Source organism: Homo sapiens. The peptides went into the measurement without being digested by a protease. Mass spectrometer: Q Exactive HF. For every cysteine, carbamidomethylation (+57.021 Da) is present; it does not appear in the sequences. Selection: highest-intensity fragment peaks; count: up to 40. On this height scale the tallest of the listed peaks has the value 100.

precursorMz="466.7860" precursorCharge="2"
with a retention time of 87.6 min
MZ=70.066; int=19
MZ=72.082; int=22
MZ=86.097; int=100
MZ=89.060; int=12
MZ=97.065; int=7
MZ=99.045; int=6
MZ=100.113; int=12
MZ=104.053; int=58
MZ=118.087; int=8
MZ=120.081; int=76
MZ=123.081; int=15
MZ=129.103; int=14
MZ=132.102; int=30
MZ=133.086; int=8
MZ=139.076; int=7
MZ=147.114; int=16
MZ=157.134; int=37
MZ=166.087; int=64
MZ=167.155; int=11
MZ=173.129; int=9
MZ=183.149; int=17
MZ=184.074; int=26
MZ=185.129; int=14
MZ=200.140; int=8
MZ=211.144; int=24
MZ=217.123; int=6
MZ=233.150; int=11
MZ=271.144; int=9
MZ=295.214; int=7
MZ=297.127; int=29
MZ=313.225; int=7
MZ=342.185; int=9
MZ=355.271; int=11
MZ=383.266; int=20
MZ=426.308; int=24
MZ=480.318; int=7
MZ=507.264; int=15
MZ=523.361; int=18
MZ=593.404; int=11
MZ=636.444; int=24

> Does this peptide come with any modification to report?
None.

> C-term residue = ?
F, that is, phenylalanine.

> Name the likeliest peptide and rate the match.
AKILPIMF
Probability correct: 0.99
Other candidates: nothing close

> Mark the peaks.
70.066 is immonium P | 86.097 is immonium L/I | 104.053 is immonium M | 120.081 is immonium F | 166.087 is y1 | 183.149 is int(LP-CO) | 200.140 is b2 | 211.144 is int(LP) | 295.214 is b3-H2O | 297.127 is y2 | 313.225 is b3 | 342.185 is int(PIM) | 355.271 is int(KIL) | 426.308 is b4 | 507.264 is y4 | 523.361 is b5 | 636.444 is b6